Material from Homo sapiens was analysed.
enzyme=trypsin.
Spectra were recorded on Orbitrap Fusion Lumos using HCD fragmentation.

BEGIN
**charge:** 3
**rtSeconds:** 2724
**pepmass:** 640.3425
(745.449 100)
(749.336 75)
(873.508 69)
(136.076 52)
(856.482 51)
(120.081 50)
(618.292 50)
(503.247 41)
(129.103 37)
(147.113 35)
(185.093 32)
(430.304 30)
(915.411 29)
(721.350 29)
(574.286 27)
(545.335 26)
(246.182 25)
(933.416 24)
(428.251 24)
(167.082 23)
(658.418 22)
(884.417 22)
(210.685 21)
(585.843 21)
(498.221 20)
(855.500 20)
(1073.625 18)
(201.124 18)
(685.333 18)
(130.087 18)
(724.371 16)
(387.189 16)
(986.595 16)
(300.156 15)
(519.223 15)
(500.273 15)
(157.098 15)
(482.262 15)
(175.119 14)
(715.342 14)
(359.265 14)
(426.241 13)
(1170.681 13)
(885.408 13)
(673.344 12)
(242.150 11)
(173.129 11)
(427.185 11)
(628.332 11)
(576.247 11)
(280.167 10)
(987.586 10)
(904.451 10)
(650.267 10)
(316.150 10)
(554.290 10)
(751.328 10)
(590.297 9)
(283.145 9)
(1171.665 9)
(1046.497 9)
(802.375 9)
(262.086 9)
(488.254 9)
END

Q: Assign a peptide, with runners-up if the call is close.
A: M(+15.99)NKEVMPSIQSLDALVK (confidence 0.99)

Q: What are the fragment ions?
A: 129.103 is y1-H2O | 130.087 is y1-NH3 | 147.113 is y1 | 157.098 is PS-CO internal | 167.082 is PS-H2O internal | 173.129 is SI-CO internal | 185.093 is PS internal | 201.124 is SI internal | 242.150 is IQ internal | 246.182 is y2 | 262.086 is b2 | 300.156 is LDA internal | 316.150 is SLD internal | 359.265 is y3 | 387.189 is SLDA internal | 428.251 is y8-H2O 2+ | 430.304 is y4 | 488.254 is KEVM internal | 519.223 is b4 | 545.335 is y5 | 585.843 is y11 2+ | 590.297 is a5 | 618.292 is b5 | 658.418 is y6 | 685.333 is b6-CH4SO | 745.449 is y7 | 749.336 is b6 | 855.500 is y8-H2O | 856.482 is y8-NH3 | 873.508 is y8 | 915.411 is b8-H2O | 933.416 is b8 | 986.595 is y9 | 1046.497 is b9 | 1073.625 is y10 | 1170.681 is y11

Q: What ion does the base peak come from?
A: m/z 745.449, ion y7, the last 7 residues (SLDALVK), charge 1+.